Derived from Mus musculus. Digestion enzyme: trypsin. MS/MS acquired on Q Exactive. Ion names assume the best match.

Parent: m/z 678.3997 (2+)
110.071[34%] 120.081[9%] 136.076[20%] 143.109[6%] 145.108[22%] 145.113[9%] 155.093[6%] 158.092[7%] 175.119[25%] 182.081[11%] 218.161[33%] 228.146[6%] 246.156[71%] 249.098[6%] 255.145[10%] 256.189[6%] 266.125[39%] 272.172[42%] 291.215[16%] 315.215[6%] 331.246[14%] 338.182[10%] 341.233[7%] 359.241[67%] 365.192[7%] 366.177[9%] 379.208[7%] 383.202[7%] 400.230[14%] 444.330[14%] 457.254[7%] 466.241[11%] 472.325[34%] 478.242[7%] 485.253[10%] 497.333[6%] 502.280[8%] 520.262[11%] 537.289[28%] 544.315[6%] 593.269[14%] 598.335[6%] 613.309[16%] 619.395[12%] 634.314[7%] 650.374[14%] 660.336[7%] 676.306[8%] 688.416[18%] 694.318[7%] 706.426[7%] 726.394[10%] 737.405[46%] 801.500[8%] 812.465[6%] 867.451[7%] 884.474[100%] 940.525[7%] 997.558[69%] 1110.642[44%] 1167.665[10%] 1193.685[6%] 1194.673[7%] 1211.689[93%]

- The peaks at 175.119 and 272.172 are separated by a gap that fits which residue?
  The observed gap, 97.053, agrees with the residue mass of proline (P), 97.053.

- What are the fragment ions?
  175.119 y1 +R | 272.172 y2 +P | 400.230 y3 +Q | 537.289 y4 +H | 650.374 y5 +I | 737.405 y6 +S | 884.474 y7 +F | 997.558 y8 +I | 1110.642 y9 +I | 246.156 b1 +(+144.10)-T | 359.241 b2 +I | 472.325 b3 +I | 619.395 b4 +F | 706.426 b5 +S | 158.092 y1-17 | 255.145 y2-17 | 383.202 y3-17 | 520.262 y4-17 | 867.451 y7-17 | 341.233 b2-18 | 688.416 b5-18 | 801.500 b6-18 | 218.161 a1 | 331.246 a2 | 444.330 a3 | 266.125 HQ internal | 338.182 SIH internal | 379.208 IHQ internal | 466.241 SIHQ internal | 485.253 FSIH internal | 110.071 H immonium | 120.081 F immonium | 145.108 cleaved tag

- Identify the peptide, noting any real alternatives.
  (+144.10)-TIIFSIHQPR
Match confidence: 99%

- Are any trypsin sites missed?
  No, none.

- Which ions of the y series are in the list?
  y1, y2, y3, y4, y5, y6, y7, y8 and y9.

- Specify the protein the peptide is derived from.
  Broad substrate specificity ATP-binding cassette transporter ABCG2 (Abcg2, Q7TMS5), residues 236 to 245.